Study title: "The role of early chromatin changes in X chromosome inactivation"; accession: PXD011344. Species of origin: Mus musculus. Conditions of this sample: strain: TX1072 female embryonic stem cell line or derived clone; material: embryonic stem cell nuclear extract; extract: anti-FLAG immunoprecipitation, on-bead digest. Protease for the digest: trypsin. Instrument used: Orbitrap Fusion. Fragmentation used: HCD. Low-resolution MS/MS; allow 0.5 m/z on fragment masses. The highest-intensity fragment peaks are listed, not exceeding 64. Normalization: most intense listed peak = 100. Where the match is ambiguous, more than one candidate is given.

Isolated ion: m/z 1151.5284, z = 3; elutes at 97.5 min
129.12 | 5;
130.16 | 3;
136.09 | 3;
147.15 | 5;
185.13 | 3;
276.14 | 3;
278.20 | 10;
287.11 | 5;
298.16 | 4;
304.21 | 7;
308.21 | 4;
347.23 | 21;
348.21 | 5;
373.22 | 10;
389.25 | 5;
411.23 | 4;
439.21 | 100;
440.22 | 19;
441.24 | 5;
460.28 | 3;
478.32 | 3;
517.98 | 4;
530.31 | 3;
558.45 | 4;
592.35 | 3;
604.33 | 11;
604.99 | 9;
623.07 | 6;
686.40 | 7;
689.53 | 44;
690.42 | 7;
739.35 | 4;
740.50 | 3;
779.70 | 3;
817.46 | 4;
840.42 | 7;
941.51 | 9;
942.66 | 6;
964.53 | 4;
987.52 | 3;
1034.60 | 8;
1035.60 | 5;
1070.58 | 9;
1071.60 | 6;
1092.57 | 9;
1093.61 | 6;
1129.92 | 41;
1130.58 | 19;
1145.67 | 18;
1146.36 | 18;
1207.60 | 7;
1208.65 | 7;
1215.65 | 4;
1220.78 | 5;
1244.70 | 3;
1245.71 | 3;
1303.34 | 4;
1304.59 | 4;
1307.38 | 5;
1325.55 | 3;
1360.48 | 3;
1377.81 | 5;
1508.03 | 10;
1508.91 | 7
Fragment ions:
m/z 147.15: y1 +K
m/z 278.20: y2 +M
m/z 478.32: y4 +SI
m/z 592.35: y5 +N
m/z 739.35: y6 +F
m/z 840.42: y7 +T
m/z 941.51: y8 +T
m/z 1070.58: y9 +E
m/z 1207.60: y10 +H
m/z 604.33: y10²⁺
m/z 1377.81: y12 +GI
m/z 689.53: y12²⁺
m/z 304.21: b2 +FR
m/z 817.46: b7
m/z 964.53: b8 +F
m/z 1092.57: b9 +Q
m/z 129.12: y1-H2O
m/z 373.22: y3-H2O
m/z 460.28: y4-H2O
m/z 287.11: b2-NH3
m/z 389.25: b3-H2O
m/z 686.40: b6-H2O
m/z 276.14: a2
m/z 1145.67: p-H2O³⁺
m/z 942.66: y8+i
m/z 1071.60: y9+i
m/z 1093.61: b9+i
Candidate peptides:
1) FRCPEALFQPSFLGMESC(diox)GIHETTFNSIMK (0.45)
2) FRCPEALFQPSFLGM(diox)ESCGIHETTFNSIMK (0.35)
Neutral mass: 3451.563 Da